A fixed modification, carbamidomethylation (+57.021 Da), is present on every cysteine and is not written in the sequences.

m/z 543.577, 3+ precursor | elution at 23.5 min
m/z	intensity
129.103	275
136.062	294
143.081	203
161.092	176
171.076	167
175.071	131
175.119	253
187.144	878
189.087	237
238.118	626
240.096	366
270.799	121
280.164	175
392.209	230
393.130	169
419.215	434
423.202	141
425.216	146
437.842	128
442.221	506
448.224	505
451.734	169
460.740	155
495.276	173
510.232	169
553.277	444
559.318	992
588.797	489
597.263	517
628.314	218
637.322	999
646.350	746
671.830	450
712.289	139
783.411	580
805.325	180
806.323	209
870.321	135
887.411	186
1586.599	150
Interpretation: STS[Phospho]PAGQHHSPISSR
Est. probability: 98%
Elemental formula: C63H102N23O26P | Calculated monoisotopic mass: 1627.7104 Da | Share of listed intensity explained: 51% | Bonds covered: 9 of 14 | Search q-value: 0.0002 | Organism: Homo sapiens | Measured neutral mass: 1627.709 Da
Assigned peaks: 175.119 -> y(1), 559.318 -> y(5), 280.164 -> y(5)^2, 646.350 -> y(6), 783.411 -> y(7), 392.209 -> y(7)^2, 460.740 -> y(8)^2, 553.277 -> y(10)^2, 588.797 -> y(11)^2, 637.322 -> y(12)^2, 425.216 -> y(12)^3, 189.087 -> b(2), 451.734 -> y(8)-H2O^2, 628.314 -> y(12)-H2O^2, 671.830 -> y(13)-H3PO4^2, 171.076 -> b(2)-H2O, 161.092 -> a(2), 175.071 -> int(SS)

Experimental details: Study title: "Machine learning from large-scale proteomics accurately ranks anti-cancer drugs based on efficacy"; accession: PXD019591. Material from Homo sapiens was analysed. The sample: material: cancer cell line. Digestion protease: trypsin. Note that the data were acquired on Q Exactive Plus with HCD fragmentation.